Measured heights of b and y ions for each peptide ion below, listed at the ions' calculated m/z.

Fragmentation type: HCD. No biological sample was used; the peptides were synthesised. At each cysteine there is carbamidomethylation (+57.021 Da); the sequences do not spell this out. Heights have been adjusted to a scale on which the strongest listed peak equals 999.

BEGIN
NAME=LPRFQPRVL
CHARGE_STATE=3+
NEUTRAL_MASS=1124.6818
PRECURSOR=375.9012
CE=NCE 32
Mass | Relative intensity | annotation
--- | --- | ---
132.1019 | 10 | y1
387.2714 | 10 | y3
458.2798 | 60 | y7^2+
484.3242 | 150 | y4
506.8062 | 999 | y8^2+
612.3828 | 20 | y5
759.4512 | 90 | y6
END

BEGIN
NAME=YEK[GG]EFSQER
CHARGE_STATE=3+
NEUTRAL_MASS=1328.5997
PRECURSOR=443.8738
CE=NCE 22
Mass | Relative intensity | annotation
--- | --- | ---
175.1190 | 40 | y1
216.6137 | 30 | y3^2+
260.1297 | 130 | y4^2+
268.1292 | 20 | b3^2+
293.1132 | 210 | b2
304.1616 | 150 | y2
332.6505 | 90 | b4^2+
333.6639 | 120 | y5^2+
398.1852 | 10 | y6^2+
406.1847 | 120 | b5^2+
432.2201 | 380 | y3
449.7007 | 60 | b6^2+
519.2521 | 999 | y4
535.2511 | 30 | b3
583.7755 | 60 | y8^2+
664.2937 | 80 | b4
666.3206 | 140 | y5
795.3632 | 30 | y6
811.3621 | 30 | b5
END

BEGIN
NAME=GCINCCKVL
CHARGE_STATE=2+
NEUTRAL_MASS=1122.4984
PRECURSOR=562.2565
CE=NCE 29
Mass | Relative intensity | annotation
--- | --- | ---
132.1019 | 150 | y1
218.0594 | 999 | b2
231.1703 | 170 | y2
331.1435 | 170 | b3
359.2653 | 100 | y3
445.1864 | 80 | b4
447.1750 | 150 | b7^2+
519.2960 | 120 | y4
605.2170 | 140 | b5
679.3266 | 240 | y5
765.2477 | 110 | b6
793.3695 | 649 | y6
893.3427 | 240 | b7
906.4536 | 490 | y7
992.4111 | 200 | b8
END